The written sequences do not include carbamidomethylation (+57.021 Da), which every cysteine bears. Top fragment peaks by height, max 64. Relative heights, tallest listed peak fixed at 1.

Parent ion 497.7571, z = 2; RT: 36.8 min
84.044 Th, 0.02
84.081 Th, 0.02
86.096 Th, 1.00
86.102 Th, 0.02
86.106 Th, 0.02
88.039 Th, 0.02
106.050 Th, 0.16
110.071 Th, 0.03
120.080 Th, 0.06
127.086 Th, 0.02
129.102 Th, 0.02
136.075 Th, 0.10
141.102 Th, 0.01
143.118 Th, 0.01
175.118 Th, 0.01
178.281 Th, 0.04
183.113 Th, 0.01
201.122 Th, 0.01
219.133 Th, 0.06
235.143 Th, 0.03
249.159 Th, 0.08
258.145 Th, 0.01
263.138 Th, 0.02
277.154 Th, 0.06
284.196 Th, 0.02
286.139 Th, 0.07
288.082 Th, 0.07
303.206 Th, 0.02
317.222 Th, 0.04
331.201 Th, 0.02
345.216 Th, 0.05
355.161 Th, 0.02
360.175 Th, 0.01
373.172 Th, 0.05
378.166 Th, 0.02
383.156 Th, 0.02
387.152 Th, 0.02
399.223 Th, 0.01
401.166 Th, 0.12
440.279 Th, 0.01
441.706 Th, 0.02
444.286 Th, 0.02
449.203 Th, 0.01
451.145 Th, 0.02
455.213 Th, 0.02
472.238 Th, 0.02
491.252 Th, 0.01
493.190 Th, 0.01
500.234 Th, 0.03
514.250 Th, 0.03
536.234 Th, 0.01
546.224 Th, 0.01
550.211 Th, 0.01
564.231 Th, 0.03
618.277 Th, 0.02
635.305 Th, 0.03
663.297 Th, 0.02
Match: IYVDDGLIS
Probability: 98%
Modifications: none
Molecular formula: C45H71N9O16
Explained intensity: 70%
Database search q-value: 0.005
Observed mass: 993.500 Da
Explained peaks: 106.050: y1; 219.133: y2; 277.154: b2; 491.252: b4; 663.297: b6; 88.039: y1-H2O; 201.122: y2-H2O; 249.159: a2; 635.305: a6; 235.143: internal-YV-CO; 263.138: internal-YV; 284.196: internal-GLI; 286.139: internal-DGL; 288.082: internal-DDG; 378.166: internal-YVD; 387.152: internal-VDDG; 399.223: internal-DGLI; 401.166: internal-DDGL; 493.190: internal-YVDD; 86.096: imm L/I; 136.075: imm Y

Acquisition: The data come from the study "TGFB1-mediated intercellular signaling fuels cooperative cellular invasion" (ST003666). The biological material was derived from Homo sapiens. Conditions of this sample: material: conditioned medium; strain: leader subpopulation. Protease for the digest: trypsin. The spectra come from Thermo Orbitrap Fusion Lumos Tribrid, and fragmentation was by HCD.